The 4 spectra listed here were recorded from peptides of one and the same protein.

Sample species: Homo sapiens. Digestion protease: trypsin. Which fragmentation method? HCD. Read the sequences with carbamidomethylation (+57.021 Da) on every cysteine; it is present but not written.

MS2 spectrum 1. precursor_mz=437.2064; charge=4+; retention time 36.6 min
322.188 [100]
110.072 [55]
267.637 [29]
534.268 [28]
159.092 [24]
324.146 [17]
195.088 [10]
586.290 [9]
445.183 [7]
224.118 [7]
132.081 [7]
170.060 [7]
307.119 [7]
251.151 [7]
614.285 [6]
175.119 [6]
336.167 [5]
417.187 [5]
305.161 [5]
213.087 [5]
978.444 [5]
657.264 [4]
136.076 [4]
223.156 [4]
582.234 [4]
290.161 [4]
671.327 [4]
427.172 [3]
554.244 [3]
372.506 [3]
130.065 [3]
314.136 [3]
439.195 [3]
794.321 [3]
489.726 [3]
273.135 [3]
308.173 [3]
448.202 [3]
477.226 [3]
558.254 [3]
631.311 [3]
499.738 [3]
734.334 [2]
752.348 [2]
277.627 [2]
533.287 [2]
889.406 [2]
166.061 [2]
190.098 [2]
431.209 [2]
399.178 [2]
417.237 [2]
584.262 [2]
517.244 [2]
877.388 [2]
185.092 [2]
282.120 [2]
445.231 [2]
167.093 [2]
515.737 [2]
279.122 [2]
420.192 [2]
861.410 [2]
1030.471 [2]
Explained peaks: 110.072: imm H; 136.076: imm Y; 159.092: imm W; 167.093: int(GH-CO); 175.119: y1; 185.092: int(PN(+0.98)-CO); 195.088: int(GH); 213.087: int(PN(+0.98)); 223.156: int(HL-CO); 251.151: int(HL); 267.637: y4^2+; 282.120: int(HGS); 305.161: y2-NH3; 308.173: int(HLG); 322.188: y2; 324.146: b2; 336.167: y5^2+; 372.506: y9^3+; 420.192: y3-NH3; 445.183: int(HGSY); 445.231: int(HLGH); 489.726: y8^2+; 517.244: y4-NH3; 534.268: y4; 558.254: y9^2+; 631.311: b5; 671.327: y5; 978.444: y8
Interpretation: WHLGHHGSYHPN(+0.98)FR
Chance of being right: 0.99

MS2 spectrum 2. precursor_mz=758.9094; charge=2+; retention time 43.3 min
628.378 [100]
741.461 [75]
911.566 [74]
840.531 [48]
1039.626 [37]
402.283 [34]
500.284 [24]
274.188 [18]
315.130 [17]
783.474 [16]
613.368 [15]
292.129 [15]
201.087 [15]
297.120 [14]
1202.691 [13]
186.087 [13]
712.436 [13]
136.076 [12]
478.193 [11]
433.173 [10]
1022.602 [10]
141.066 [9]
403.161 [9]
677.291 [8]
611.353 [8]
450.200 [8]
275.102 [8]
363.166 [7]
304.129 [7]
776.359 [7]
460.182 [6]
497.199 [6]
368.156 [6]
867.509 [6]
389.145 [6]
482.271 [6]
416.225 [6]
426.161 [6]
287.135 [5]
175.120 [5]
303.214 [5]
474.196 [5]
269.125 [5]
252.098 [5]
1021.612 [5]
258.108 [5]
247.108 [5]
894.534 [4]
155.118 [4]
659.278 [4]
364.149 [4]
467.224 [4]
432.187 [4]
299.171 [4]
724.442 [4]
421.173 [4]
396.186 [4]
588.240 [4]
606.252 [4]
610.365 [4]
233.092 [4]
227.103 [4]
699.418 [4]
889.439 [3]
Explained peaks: 136.076: imm Y; 186.087: b3; 201.087: int(AE); 227.103: int(PE); 258.108: int(GAE); 287.135: a4; 292.129: int(YQ); 297.120: b4-H2O; 299.171: int(QAV); 303.214: y2; 315.130: b4; 363.166: int(YQA); 364.149: int(AEY); 402.283: y3; 403.161: int(EYQ-H2O); 421.173: int(EYQ); 450.200: a5; 460.182: b5-H2O; 478.193: b5; 482.271: int(PEVR); 588.240: b6-H2O; 606.252: b6; 610.365: y5-H2O; 611.353: y5-NH3; 628.378: y5; 659.278: b7-H2O; 677.291: b7; 724.442: y6-NH3; 741.461: y6; 776.359: b8; 840.531: y7; 889.439: b9; 894.534: y8-NH3; 911.566: y8; 1021.612: y9-H2O; 1022.602: y9-NH3; 1039.626: y9; 1202.691: y10
Interpretation: GGAEYQAVLPEVRK
Chance of being right: 0.99

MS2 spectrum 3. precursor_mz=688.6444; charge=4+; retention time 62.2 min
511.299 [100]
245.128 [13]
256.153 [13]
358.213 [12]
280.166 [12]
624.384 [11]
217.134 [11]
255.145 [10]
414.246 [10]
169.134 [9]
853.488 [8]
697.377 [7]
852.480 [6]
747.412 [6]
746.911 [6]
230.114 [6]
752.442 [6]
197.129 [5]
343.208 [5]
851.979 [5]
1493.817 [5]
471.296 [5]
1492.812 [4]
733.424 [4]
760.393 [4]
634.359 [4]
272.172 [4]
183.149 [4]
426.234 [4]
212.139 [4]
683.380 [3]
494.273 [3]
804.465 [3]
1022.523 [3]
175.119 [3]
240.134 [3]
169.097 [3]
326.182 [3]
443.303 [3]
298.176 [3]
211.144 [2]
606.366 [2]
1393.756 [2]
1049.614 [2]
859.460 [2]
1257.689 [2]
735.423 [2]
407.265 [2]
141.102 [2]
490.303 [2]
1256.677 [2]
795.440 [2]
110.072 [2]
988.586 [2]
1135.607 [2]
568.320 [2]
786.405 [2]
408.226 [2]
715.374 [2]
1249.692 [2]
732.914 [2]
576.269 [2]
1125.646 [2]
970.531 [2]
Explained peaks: 110.072: imm H; 141.102: int(PA-CO); 169.097: int(PA); 169.134: int(VP-CO); 175.119: y1; 183.149: int(PL-CO); 197.129: int(VP); 211.144: int(PL); 217.134: a2; 230.114: int(TQ); 240.134: int(PAA); 245.128: b2; 255.145: y2-NH3; 256.153: y5^2+; 272.172: y2; 280.166: int(PVT-H2O); 298.176: int(PVT); 326.182: y3-NH3; 343.208: y3; 358.213: b3; 407.265: int(VPLP); 414.246: y4; 426.234: int(PVTQ); 443.303: a4; 471.296: b4; 494.273: y5-NH3; 511.299: y5; 568.320: b15^3+; 606.366: a5; 624.384: y6; 634.359: b5; 697.377: b12^2+; 733.424: b6; 746.911: b13^2+; 747.412: b13^2+ 13C; 752.442: y7; 795.440: b14^2+; 804.465: b7; 851.979: b15^2+; 852.480: b15^2+ 13C; 853.488: y8; 988.586: b9; 1049.614: y10; 1125.646: b10; 1256.677: b11; 1257.689: b11 13C; 1393.756: b12; 1492.812: b13; 1493.817: b13 13C
Interpretation: PFLLYVALAHMHVPLPVTQLPAAPR
Chance of being right: 0.99

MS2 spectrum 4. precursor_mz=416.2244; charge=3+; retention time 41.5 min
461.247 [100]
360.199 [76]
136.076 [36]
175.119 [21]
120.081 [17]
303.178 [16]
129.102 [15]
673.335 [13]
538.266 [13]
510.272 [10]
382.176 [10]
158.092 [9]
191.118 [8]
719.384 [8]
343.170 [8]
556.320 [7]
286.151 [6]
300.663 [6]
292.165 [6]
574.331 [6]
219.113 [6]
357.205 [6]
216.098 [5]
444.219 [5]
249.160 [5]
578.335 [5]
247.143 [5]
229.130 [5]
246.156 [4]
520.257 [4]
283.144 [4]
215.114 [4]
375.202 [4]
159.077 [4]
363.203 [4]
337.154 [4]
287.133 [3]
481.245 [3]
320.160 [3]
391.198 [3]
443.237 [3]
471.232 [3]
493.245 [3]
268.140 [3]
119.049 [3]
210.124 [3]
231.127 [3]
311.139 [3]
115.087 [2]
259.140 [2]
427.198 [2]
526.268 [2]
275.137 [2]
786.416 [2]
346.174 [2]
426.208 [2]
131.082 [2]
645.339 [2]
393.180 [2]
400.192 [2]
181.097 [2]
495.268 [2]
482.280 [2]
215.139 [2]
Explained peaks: 120.081: imm F; 131.082: int(TG-CO); 136.076: imm Y; 158.092: y1-NH3; 159.077: int(TG); 175.119: y1; 191.118: int(AF-CO); 215.139: int(IT); 216.098: int(TGG); 219.113: int(AF); 229.130: y2-NH3; 231.127: y5^2+; 246.156: y2; 275.137: b2-NH3; 283.144: int(FY-CO); 286.151: y3-NH3; 287.133: int(TGGA); 292.165: b2; 303.178: y3; 311.139: int(FY); 343.170: y4-NH3; 346.174: b3-NH3; 360.199: y4; 363.203: b3; 382.176: int(AFY); 443.237: y5-H2O; 444.219: y5-NH3; 461.247: y5; 482.280: a4; 493.245: b4-NH3; 510.272: b4; 556.320: y6-H2O; 574.331: y6; 645.339: a5; 673.335: b5; 719.384: y7-H2O; 786.416: b6
Interpretation: YKAFYITGGAR
Chance of being right: 0.98

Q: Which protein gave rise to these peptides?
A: Arylsulfatase G (ARSG, Q96EG1).

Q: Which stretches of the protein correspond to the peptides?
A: WHLGHHGSYHPNFR (138-151), PFLLYVALAHMHVPLPVTQLPAAPR (240-264), YKAFYITGGAR (428-438), GGAEYQAVLPEVRK (471-484).

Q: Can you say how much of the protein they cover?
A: covered=64; length=525 residues; coverage=12%